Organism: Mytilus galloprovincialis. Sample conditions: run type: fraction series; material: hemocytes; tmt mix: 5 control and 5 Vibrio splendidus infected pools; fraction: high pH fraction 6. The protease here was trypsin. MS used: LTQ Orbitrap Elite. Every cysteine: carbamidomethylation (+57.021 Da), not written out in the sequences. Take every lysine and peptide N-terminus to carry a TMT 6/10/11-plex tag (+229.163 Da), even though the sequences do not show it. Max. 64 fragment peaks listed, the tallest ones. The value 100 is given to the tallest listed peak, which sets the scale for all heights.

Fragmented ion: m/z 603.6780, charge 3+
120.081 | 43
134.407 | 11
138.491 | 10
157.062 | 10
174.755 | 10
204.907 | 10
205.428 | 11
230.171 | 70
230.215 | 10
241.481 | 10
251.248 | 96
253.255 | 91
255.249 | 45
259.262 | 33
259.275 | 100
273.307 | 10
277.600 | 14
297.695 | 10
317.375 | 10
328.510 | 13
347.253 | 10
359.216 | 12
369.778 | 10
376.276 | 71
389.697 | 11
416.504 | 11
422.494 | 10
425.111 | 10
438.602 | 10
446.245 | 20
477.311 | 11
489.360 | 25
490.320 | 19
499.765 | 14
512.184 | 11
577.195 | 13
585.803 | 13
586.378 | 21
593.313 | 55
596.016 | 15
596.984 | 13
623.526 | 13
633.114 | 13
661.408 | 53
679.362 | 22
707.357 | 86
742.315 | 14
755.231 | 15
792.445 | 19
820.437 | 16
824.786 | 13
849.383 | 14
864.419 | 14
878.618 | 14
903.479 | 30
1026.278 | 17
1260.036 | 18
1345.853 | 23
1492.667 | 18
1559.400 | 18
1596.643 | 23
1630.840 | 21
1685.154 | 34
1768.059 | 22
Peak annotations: 376.276 -> y1 | 489.360 -> y2 | 661.408 -> y4 | 359.216 -> b1 | 446.245 -> b2 | 593.313 -> b3 | 707.357 -> b4 | 820.437 -> b5 | 586.378 -> y3-H2O | 903.479 -> b6-H2O | 679.362 -> a4 | 792.445 -> a5 | 120.081 -> F immonium | 230.171 -> tag ion
Peptide: ESFNLTNLGDLK
Estimated probability: 99%
Calculated monoisotopic mass: 1808.0086 Da
Share of listed intensity explained: 35%
Precursor neutral mass: 1808.012 Da